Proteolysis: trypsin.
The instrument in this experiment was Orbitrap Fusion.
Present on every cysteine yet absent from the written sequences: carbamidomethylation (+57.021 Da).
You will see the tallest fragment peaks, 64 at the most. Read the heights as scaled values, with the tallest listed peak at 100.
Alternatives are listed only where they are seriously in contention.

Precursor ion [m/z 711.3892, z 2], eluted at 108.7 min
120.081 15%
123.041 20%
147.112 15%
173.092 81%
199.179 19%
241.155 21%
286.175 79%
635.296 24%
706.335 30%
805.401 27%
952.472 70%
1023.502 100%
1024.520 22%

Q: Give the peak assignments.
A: 635.296 (y5); 706.335 (y6 +A); 805.401 (y7 +V); 952.472 (y8 +F); 1023.502 (y9 +A); 173.092 (b2 +TA); 286.175 (b3 +L); 120.081 (imm F)

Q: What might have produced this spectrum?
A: TALIAFVATETER [probable, 90%]

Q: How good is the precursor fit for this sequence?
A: The expected m/z is 711.3854, making the error +5.4 ppm.